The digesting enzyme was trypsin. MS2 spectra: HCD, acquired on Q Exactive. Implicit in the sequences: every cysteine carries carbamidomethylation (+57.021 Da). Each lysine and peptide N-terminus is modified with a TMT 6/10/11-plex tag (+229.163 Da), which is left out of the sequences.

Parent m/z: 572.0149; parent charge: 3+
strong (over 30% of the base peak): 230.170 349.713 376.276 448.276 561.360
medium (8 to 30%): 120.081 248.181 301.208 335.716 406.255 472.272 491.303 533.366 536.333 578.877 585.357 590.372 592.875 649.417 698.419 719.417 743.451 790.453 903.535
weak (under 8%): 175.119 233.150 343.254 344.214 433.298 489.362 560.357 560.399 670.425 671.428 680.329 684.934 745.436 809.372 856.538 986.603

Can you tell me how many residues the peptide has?
Its length is 11 residues.

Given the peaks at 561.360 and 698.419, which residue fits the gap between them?
The gap equals 137.059 and corresponds to histidine (H), which has a residue mass of 137.059.

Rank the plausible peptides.
AFLHLLAEVDK
How sure: very high, 99%

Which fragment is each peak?
mz,ion
376.276,y1
491.303,y2
590.372,y3
719.417,y4
790.453,y5
903.535,y6
301.208,b1
448.276,b2
561.360,b3
698.419,b4
349.713,b4^2
406.255,b5^2
533.366,a3
670.425,a4
120.081,Imm-F
230.170,cleaved tag

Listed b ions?
b1, b2, b3, b4 and b5.